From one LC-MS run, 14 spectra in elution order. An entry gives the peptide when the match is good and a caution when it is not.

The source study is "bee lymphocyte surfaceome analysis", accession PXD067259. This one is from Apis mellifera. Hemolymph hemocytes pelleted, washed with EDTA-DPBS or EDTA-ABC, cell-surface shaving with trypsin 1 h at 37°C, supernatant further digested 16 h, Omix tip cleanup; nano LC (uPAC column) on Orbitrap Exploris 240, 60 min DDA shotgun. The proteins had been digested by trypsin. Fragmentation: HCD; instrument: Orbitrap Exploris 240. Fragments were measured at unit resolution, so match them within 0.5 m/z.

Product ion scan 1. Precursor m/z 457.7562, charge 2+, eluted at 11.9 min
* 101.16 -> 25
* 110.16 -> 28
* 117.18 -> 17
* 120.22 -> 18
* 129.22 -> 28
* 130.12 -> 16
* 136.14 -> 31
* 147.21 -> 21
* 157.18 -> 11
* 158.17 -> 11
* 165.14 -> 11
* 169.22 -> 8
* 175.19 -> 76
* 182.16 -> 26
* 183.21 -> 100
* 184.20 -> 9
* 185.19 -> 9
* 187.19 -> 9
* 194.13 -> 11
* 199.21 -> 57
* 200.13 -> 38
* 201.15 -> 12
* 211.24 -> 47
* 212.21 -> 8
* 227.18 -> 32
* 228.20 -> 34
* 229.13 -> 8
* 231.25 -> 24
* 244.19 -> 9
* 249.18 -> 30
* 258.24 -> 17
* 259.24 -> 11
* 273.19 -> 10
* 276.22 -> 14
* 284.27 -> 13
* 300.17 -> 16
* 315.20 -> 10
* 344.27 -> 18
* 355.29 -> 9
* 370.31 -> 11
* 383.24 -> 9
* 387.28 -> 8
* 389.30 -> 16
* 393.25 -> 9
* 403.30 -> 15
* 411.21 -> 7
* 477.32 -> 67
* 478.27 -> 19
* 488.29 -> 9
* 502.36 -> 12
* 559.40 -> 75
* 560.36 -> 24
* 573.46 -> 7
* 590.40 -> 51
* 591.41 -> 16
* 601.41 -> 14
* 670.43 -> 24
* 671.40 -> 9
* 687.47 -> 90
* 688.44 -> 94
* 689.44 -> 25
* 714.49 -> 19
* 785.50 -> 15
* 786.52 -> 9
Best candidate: no peptide assigned

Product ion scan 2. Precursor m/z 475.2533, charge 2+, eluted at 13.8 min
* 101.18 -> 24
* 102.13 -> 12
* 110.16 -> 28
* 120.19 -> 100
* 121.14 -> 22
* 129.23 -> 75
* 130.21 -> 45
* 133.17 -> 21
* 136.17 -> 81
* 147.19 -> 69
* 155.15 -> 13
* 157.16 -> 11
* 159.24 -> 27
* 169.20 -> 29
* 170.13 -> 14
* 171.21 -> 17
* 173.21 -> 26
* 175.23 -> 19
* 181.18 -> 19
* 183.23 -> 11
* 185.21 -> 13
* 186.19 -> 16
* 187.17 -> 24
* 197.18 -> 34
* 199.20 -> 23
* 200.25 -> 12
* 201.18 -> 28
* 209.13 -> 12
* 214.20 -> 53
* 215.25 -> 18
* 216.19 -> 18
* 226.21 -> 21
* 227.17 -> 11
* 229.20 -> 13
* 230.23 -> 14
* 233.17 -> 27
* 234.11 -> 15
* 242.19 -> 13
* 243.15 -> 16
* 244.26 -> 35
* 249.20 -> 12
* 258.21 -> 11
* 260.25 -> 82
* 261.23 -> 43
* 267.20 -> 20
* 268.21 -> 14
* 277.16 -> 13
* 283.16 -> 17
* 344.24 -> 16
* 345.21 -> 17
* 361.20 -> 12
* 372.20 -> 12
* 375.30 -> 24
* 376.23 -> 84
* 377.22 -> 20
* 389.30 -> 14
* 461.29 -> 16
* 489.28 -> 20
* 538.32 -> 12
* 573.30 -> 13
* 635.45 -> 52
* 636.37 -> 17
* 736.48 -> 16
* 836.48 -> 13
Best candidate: VNTPYDIK, probability 95%
Modifications: none
Calculated monoisotopic mass: 948.4916 Da
Identified fragments: 129.23 y1-H2O; 136.17 immonium Y; 147.19 y1; 186.19 a2; 197.18 b2-NH3; 214.20 b2; 260.25 y2; 375.30 y3; 538.32 y4; 635.45 y5; 636.37 y5 isotope; 736.48 y6

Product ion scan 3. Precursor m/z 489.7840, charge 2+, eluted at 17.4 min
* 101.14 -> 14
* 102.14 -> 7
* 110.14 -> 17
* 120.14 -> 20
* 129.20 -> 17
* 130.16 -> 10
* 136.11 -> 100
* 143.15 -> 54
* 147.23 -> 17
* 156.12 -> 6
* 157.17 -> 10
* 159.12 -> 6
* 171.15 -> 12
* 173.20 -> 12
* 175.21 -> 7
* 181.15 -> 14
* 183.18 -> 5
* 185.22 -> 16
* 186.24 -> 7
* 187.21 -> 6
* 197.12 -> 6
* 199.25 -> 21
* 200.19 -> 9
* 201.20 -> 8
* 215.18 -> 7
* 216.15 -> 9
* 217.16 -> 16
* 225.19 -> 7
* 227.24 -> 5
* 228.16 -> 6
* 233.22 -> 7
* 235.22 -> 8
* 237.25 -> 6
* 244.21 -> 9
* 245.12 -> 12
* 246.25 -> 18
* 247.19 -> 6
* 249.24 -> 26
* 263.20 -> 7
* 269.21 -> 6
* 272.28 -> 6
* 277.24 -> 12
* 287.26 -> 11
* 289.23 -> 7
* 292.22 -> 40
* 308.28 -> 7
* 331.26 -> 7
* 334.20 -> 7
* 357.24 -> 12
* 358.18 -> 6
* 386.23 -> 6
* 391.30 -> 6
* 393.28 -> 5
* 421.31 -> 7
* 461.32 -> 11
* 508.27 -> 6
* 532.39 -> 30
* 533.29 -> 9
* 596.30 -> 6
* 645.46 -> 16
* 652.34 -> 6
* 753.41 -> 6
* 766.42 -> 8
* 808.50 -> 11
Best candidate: GIYIASQVK, probability 95%
Modifications: none
Calculated monoisotopic mass: 977.5546 Da
Identified fragments: 129.20 y1-H2O; 136.11 immonium Y; 143.15 a2; 147.23 y1; 171.15 b2; 228.16 y2-H2O; 246.25 y2; 334.20 b3; 357.24 y3-NH3; 461.32 y4; 532.39 y5; 533.29 y5 isotope; 645.46 y6; 808.50 y7

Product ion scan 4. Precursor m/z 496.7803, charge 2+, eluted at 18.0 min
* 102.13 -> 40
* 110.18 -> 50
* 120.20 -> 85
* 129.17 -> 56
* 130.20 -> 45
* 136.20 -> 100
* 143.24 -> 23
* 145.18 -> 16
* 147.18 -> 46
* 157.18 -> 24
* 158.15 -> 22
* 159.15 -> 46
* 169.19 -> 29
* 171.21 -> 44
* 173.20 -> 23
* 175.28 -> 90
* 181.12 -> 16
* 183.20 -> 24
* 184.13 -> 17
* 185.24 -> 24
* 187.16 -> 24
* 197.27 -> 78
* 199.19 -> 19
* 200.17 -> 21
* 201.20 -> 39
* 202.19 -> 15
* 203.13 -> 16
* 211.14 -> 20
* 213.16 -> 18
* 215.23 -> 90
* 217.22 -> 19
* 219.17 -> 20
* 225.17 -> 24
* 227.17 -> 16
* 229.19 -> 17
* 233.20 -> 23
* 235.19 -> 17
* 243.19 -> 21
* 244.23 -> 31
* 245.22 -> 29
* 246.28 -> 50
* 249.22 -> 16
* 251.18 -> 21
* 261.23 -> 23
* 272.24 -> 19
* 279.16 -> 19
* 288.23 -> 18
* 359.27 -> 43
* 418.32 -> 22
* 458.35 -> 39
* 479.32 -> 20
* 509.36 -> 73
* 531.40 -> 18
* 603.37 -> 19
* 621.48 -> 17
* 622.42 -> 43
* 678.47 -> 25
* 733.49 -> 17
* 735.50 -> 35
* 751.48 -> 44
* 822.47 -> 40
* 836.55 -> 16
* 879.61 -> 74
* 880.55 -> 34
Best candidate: LGSGGYVALR, probability 99%
Modifications: none
Calculated monoisotopic mass: 991.5451 Da
Identified fragments: 136.20 immonium Y; 143.24 a2; 157.18 y1-H2O; 171.21 b2; 175.28 y1; 288.23 y2; 359.27 y3; 458.35 y4; 621.48 y5; 678.47 y6; 735.50 y7; 822.47 y8; 879.61 y9; 880.55 y9 isotope

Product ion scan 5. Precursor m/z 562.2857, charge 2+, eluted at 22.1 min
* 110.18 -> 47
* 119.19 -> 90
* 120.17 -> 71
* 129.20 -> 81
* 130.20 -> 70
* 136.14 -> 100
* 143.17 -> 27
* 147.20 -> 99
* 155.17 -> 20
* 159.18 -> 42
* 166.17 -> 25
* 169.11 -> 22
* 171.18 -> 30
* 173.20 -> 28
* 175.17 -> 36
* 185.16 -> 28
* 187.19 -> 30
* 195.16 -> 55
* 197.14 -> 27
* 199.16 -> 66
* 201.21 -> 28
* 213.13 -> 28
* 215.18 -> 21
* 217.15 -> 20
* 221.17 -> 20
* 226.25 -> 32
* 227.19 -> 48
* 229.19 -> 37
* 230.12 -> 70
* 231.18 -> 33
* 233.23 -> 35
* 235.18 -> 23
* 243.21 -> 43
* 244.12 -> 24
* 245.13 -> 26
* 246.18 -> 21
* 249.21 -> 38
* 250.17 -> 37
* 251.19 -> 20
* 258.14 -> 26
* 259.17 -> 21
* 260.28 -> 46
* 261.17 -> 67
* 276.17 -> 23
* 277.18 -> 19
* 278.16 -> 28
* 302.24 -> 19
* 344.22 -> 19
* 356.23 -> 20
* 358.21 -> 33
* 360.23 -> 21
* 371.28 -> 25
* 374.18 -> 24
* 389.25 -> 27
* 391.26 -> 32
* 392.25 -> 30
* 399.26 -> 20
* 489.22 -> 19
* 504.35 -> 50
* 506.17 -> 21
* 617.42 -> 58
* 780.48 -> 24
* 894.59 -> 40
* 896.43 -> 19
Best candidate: TQNYLDEIK, probability 99%
Modifications: none
Calculated monoisotopic mass: 1122.5557 Da
Identified fragments: 129.20 y1-H2O; 136.14 immonium Y; 147.20 y1; 213.13 b2-NH3; 230.12 b2; 260.28 y2; 344.22 b3; 371.28 y3-H2O; 389.25 y3; 489.22 b4-H2O; 504.35 y4; 617.42 y5; 780.48 y6; 894.59 y7

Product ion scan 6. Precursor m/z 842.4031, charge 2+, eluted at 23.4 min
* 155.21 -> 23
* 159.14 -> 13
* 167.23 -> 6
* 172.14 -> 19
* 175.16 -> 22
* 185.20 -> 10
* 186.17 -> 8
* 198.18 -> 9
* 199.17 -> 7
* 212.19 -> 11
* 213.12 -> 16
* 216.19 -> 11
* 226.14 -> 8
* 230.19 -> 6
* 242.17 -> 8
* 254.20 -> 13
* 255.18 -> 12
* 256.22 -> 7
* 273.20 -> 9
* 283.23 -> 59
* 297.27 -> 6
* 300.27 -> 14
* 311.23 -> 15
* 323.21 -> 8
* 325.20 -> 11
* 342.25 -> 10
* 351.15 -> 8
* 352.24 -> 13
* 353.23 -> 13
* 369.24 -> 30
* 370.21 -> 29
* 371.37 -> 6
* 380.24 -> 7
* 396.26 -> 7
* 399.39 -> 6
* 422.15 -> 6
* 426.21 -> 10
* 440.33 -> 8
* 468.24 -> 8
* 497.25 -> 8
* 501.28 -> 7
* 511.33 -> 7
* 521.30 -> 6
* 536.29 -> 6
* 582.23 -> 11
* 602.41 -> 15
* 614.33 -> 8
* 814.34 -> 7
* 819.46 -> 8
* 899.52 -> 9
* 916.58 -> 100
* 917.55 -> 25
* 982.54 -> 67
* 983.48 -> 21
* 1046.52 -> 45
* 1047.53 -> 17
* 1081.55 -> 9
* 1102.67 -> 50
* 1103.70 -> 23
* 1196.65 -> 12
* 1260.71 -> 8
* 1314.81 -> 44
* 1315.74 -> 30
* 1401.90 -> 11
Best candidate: not identified

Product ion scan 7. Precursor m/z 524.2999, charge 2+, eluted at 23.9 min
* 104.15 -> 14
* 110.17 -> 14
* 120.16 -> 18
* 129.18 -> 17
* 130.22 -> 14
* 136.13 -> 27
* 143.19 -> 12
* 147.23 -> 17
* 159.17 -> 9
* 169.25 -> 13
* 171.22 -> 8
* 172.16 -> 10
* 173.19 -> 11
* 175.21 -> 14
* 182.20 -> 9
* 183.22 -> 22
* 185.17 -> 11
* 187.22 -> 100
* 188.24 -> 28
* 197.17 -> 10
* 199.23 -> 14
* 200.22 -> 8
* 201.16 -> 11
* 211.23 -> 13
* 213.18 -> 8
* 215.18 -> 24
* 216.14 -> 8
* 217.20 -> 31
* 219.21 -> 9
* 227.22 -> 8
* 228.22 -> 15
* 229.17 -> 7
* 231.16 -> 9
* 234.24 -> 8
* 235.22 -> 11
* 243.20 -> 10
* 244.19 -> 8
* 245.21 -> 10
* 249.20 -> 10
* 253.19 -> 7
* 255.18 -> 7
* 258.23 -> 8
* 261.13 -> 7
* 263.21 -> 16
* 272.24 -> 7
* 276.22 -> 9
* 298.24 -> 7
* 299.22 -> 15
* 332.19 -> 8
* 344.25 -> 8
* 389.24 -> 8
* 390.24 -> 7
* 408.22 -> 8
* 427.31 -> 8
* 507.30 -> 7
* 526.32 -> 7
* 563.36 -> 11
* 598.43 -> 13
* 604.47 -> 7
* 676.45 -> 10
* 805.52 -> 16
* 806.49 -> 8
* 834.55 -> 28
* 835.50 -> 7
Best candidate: no reliable match

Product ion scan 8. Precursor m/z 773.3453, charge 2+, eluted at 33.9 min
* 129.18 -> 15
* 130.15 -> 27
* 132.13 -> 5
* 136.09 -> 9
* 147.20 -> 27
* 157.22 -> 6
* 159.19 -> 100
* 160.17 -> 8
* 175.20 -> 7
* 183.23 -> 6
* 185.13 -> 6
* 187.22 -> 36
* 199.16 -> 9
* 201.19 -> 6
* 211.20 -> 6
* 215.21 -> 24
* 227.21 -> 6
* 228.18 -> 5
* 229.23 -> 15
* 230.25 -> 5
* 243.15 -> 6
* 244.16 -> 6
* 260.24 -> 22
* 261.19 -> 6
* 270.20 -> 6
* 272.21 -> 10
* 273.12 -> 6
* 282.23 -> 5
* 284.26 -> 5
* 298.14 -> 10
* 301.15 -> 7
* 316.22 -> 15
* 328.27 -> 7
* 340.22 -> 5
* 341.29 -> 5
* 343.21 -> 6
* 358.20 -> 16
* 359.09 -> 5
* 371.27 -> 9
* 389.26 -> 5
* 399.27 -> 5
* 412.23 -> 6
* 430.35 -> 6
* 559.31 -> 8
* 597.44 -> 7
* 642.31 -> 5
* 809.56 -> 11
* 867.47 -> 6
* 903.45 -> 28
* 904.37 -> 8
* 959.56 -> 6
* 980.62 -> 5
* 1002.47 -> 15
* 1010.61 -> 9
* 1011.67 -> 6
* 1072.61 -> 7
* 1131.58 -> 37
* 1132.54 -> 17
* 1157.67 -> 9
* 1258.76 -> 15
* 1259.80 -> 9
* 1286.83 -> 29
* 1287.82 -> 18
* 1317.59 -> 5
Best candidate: HYEETNEVEWIP, probability 90%
Modifications: none
Calculated monoisotopic mass: 1544.6783 Da
Identified fragments: 136.09 immonium Y; 159.19 immonium W; 211.20 y2-H2O; 229.23 y2; 301.15 b2; 412.23 b3-H2O; 430.35 b3; 559.31 b4; 642.31 b5-H2O; 903.45 b7; 904.37 b7 isotope; 1002.47 b8; 1131.58 b9; 1132.54 b9 isotope; 1317.59 b10

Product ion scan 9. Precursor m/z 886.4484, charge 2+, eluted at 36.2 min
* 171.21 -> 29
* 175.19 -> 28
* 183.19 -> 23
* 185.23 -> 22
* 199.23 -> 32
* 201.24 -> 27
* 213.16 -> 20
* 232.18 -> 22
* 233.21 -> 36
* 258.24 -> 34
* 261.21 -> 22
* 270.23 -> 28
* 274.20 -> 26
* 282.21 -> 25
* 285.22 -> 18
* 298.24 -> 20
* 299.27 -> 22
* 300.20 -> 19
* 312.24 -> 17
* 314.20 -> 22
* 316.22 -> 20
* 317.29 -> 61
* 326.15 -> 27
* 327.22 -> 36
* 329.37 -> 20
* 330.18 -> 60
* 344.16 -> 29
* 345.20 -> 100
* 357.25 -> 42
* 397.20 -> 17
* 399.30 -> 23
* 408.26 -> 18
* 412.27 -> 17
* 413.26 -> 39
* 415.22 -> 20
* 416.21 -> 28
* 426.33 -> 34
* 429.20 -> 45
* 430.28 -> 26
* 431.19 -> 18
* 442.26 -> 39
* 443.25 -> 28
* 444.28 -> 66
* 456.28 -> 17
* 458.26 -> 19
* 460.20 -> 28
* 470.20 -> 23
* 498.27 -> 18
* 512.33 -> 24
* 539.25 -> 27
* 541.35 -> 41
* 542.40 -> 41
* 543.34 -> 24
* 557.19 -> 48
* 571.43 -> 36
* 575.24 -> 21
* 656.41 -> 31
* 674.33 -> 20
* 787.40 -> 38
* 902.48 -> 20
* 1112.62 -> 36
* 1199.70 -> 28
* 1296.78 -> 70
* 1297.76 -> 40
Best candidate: IFGSAPSPLDSEPLADR, probability 98%
Modifications: none
Calculated monoisotopic mass: 1770.8788 Da
Identified fragments: 175.19 y1; 233.21 a2; 261.21 b2; 344.16 y3-NH3; 456.28 y4-H2O; 458.26 b5-H2O; 557.19 y10^2+; 571.43 y5; 787.40 y7; 902.48 y8; 1112.62 y10; 1199.70 y11; 1296.78 y12; 1297.76 y12 isotope

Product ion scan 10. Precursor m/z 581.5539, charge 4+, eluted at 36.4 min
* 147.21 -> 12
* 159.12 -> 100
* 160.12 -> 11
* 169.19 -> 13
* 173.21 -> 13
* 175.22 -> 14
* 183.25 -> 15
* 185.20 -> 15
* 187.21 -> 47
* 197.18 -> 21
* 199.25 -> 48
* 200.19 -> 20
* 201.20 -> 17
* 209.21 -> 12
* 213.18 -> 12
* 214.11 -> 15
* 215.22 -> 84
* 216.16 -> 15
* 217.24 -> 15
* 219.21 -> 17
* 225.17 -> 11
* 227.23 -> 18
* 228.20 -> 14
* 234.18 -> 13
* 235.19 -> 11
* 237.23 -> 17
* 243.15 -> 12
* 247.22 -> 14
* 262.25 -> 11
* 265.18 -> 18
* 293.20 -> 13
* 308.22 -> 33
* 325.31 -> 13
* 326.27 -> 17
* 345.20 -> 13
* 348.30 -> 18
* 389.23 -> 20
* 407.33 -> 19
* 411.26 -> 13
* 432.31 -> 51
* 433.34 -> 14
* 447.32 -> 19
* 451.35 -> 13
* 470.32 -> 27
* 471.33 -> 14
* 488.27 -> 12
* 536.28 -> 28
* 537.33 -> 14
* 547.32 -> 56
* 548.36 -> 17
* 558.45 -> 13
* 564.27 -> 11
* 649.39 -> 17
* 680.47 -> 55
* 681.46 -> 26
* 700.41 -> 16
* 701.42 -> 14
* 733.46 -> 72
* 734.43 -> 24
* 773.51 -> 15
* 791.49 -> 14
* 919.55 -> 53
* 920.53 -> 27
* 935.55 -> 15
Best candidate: GIHVEISGSEYETLQPIHVSK, probability 90%
Modifications: none
Calculated monoisotopic mass: 2322.1856 Da
Identified fragments: 147.21 y1; 234.18 y2; 308.22 b3; 325.31 b6^2+; 389.23 b4-H2O; 407.33 b4; 470.32 y4; 536.28 b5; 649.39 b6; 680.47 y6; 681.46 y6 isotope; 791.49 y7-NH3

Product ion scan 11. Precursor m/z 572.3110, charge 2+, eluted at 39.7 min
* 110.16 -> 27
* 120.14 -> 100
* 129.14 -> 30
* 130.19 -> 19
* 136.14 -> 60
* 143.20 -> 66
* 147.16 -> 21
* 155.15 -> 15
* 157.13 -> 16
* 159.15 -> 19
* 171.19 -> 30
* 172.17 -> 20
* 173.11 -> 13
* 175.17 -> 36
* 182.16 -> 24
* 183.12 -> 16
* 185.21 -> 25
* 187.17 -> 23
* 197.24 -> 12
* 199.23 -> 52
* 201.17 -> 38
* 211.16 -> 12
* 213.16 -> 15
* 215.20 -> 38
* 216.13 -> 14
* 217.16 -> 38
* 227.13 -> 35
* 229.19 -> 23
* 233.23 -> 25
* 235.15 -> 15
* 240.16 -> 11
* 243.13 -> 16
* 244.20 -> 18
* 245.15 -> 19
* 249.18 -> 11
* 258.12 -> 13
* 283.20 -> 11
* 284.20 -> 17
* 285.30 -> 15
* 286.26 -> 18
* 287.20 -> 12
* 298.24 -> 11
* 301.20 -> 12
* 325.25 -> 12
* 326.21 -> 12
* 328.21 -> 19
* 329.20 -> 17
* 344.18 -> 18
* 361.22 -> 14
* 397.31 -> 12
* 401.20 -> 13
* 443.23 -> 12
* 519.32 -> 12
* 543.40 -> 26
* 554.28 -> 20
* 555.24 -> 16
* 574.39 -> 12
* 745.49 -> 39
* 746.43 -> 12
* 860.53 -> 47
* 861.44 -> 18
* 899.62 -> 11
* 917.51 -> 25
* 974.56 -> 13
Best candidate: GIIDGDLVWR, probability 90%
Modifications: none
Calculated monoisotopic mass: 1142.6084 Da
Identified fragments: 143.20 a2; 157.13 y1-H2O; 159.15 immonium W; 171.19 b2; 175.17 y1; 284.20 b3; 361.22 y2; 443.23 y3-NH3; 745.49 y6; 746.43 y6 isotope; 860.53 y7; 861.44 y7 isotope

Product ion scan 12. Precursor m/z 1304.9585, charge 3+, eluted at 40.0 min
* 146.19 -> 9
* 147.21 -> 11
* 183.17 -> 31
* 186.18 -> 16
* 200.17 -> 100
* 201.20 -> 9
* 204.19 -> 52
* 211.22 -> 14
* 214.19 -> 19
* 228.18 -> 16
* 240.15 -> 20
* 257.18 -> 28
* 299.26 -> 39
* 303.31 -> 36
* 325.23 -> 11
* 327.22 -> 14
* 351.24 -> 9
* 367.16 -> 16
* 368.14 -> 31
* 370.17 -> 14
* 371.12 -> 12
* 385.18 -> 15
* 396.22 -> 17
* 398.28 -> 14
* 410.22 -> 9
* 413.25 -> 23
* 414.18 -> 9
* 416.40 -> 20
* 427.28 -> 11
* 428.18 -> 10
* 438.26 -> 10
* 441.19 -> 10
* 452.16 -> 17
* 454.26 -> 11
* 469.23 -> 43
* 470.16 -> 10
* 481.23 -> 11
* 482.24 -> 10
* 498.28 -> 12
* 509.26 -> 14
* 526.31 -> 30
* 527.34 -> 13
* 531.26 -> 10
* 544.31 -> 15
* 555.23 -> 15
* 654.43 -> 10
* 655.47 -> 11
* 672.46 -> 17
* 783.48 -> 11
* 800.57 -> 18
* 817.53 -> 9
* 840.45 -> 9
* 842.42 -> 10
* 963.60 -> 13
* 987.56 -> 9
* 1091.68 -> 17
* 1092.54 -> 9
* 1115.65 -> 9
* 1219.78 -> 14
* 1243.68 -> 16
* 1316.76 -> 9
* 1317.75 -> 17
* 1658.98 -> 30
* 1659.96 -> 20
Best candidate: none found

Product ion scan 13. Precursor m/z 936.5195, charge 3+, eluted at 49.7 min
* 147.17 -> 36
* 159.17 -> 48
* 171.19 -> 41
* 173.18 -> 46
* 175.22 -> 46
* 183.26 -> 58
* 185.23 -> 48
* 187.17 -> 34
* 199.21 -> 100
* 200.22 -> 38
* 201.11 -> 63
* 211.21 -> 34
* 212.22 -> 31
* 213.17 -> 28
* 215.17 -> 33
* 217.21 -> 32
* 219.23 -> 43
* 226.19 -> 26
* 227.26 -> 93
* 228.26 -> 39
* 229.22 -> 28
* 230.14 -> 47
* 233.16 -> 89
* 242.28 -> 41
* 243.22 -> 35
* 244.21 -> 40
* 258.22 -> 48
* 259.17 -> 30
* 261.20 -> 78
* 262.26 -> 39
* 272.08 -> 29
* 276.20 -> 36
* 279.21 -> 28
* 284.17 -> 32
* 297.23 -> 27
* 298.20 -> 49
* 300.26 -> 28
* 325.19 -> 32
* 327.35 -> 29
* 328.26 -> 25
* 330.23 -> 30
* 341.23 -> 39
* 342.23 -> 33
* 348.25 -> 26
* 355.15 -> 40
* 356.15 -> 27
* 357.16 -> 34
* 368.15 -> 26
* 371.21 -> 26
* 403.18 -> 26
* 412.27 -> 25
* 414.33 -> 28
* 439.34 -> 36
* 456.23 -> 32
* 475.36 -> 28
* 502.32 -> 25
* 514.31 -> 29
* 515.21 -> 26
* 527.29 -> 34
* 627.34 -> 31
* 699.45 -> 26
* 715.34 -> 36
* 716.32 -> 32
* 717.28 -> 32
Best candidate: no peptide assigned

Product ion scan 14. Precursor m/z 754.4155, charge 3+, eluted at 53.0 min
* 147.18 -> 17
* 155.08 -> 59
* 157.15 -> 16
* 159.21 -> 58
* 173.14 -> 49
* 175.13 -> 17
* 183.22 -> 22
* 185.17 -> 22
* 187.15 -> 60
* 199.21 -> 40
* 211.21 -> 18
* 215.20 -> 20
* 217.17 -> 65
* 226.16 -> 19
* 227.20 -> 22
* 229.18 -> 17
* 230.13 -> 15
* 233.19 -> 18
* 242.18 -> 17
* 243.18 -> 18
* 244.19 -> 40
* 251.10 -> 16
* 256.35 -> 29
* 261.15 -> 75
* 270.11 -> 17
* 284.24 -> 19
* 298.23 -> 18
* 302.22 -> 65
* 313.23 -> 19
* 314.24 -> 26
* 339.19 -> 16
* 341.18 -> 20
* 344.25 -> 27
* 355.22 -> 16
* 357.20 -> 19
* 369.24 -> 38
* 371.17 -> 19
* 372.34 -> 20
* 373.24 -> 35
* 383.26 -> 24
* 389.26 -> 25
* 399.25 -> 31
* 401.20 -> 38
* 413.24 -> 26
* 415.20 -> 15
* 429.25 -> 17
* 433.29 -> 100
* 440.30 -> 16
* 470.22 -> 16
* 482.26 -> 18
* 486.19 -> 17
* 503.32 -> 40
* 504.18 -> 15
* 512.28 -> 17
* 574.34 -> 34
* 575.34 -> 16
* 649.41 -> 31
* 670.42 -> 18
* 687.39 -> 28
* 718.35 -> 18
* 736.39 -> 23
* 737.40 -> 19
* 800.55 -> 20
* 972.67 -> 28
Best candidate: SVDVVGLLDDYITALIALENK, probability 99%
Modifications: none
Calculated monoisotopic mass: 2260.2202 Da
Identified fragments: 147.18 y1; 159.21 a2; 187.15 b2; 243.18 y2-H2O; 244.19 y2-NH3; 261.15 y2; 302.22 b3; 344.25 y6^2+; 373.24 y3-NH3 or a4; 383.26 b4-H2O; 401.20 b4; 482.26 b5-H2O; 503.32 y4; 504.18 y4 isotope; 574.34 y5; 575.34 y5 isotope; 670.42 b7; 687.39 y6; 800.55 y7; 972.67 y9